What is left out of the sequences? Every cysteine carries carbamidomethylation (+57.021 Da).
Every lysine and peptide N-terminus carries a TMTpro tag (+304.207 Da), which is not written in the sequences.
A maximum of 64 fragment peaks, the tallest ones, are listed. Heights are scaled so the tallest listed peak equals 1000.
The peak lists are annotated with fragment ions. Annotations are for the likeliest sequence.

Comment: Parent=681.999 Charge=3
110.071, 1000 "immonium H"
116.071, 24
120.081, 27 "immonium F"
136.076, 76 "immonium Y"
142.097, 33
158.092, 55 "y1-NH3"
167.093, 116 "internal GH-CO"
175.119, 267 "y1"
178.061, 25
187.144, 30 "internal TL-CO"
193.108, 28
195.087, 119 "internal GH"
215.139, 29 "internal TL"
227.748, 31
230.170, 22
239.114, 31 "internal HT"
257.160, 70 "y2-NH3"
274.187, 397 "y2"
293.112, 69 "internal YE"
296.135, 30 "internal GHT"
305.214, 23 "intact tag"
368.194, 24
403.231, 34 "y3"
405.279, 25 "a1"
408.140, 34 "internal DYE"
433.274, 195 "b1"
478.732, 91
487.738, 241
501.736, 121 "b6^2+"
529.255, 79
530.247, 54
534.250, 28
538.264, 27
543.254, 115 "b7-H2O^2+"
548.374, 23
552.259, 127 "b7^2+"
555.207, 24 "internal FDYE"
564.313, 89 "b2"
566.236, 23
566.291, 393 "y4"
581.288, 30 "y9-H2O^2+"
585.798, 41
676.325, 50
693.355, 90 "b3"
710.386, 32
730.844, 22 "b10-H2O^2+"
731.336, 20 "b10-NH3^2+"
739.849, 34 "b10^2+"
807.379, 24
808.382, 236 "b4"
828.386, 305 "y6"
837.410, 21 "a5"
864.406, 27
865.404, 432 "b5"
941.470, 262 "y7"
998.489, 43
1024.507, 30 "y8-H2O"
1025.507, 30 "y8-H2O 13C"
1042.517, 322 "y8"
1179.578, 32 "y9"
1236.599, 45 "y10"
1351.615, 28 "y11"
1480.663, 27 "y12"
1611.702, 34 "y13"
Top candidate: QMEDGHTLFDYEVR (near certain)
Chemical formula: C83[13C]7H135N21[15N]2O29S; Calculated monoisotopic mass: 2042.9692 Da; Cleavages seen: 12 of 13; Species: Homo sapiens; Neutral mass: 2042.975 Da; Residues the ladder does not order: F9-D10

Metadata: Species sampled: Homo sapiens. Experimental condition: material: cells. The protein sample was treated with trypsin for digestion. Which fragmentation method? HCD.